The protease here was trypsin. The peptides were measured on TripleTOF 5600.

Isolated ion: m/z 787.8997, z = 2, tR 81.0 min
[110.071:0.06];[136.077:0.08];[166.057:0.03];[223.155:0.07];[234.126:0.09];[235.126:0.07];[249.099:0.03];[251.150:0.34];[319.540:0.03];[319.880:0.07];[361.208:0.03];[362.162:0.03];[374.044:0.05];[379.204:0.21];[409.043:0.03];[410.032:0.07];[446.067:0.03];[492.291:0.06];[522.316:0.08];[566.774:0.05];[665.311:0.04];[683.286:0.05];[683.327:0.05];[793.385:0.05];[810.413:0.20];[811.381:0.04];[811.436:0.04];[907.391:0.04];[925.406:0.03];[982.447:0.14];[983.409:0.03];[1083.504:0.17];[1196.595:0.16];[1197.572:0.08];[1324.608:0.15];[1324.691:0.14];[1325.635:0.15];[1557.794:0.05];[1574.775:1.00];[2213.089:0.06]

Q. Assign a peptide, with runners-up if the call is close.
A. LHQITGDQC[Carbamidomethyl]PHLR, probability 99%

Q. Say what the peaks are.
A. imm. H (110.071), a2 (223.155), b2 (251.150), b3 (379.204), b4 (492.291), y4 (522.316), b10-H2O^2+ (566.774), y5-NH3 (665.311), y6-NH3 (793.385), y6 (810.413), y8 (982.447), y9 (1083.504), y10 (1196.595)